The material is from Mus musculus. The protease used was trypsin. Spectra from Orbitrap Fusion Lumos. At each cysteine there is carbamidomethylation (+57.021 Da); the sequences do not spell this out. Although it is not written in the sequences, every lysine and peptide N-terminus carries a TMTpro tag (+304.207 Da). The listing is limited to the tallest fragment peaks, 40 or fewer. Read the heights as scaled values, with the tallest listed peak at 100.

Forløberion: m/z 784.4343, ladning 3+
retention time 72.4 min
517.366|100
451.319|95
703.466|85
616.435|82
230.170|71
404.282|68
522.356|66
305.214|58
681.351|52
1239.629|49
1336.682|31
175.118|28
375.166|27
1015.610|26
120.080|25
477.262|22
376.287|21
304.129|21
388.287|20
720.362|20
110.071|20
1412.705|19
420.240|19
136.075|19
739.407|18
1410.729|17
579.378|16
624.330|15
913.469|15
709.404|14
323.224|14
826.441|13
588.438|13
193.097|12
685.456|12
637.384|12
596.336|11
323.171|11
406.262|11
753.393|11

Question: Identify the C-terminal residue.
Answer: Lysine, written K.

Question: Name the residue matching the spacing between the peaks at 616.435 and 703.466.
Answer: The two peaks differ by 87.031; this matches serine (S), residue mass 87.032.

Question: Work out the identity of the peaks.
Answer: 451.319 [y1], 579.378 [y2], 739.407 [y3], 826.441 [y4], 913.469 [y5], 1239.629 [y9], 1336.682 [y10], 404.282 [b1], 517.366 [b2], 616.435 [b3], 703.466 [b4], 1015.610 [b7], 685.456 [b4-H2O], 376.287 [a1], 588.438 [a3], 323.171 [internal-PPGA], 305.214 [cleaved tag]

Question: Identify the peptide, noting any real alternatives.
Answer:
1. VLVSPTNPPGATSSCQK (prob. 0.99)

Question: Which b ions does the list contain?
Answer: b1, b2, b3, b4 and b7.

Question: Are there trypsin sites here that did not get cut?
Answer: No missed sites.

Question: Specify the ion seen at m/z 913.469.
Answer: That's y5 at m/z 913.469, in other words the last 5 residues (SSCQK), charge 1+.

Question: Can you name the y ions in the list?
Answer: y1, y2, y3, y4, y5, y9 and y10.